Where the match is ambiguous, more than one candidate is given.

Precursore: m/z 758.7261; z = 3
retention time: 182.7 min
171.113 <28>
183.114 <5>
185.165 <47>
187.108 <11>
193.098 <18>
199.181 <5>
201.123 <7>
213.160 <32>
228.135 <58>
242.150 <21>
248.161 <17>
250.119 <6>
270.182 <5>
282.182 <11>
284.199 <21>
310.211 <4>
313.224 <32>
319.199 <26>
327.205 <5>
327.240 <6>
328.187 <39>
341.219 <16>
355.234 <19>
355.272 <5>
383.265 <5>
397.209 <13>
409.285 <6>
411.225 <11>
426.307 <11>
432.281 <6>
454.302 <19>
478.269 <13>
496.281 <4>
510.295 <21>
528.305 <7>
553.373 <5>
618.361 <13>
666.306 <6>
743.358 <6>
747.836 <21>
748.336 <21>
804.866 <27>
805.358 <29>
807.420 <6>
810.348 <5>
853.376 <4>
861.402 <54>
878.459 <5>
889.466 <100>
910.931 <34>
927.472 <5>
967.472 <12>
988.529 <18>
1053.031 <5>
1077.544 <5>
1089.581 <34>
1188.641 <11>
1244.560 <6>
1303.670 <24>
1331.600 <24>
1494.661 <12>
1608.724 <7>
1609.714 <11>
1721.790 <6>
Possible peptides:
1. VAGLLVLNYSN[Ammonia-loss]DYNHWLATK (0.35)
2. VAGLLVLNYSNDYN[Ammonia-loss]HWLATK (0.35)
Positional isomers that this scan does not fully resolve.
Fragment ions for the leading candidate: 171.113 -> b2; 228.135 -> b3; 242.150 -> int(AGL); 248.161 -> y2; 284.199 -> int(GLL); 313.224 -> a4; 319.199 -> y3; 327.205 -> int(VLN); 341.219 -> b4; 355.234 -> int(AGLL); 383.265 -> int(GLLV); 426.307 -> a5; 432.281 -> y4; 454.302 -> b5; 553.373 -> b6; 618.361 -> y5; 666.306 -> y11++; 747.836 -> y12++; 748.336 -> y12++ M+1; 804.866 -> y13++; 861.402 -> y14++; 910.931 -> y15++; 967.472 -> y16++; 1244.560 -> y10; 1331.600 -> y11; 1494.661 -> y12; 1608.724 -> y13; 1609.714 -> y13 M+1; 1721.790 -> y14

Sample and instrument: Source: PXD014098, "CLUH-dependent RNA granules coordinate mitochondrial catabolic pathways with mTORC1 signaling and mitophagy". The biological material was derived from Mus musculus. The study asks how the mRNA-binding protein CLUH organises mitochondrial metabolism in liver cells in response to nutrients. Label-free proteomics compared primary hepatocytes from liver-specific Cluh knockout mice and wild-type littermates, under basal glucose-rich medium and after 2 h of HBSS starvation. Proteins extracted in 4% SDS, acetone precipitated, reduced/alkylated, LysC/trypsin digested, SDB-RPS StageTip desalted; Easy nLC 1000 with 50 cm C18 column, 240 min gradient, Q Exactive Plus DDA top10 HCD; MaxQuant LFQ. Digestion protease: trypsin. The experiment used HCD for fragmentation.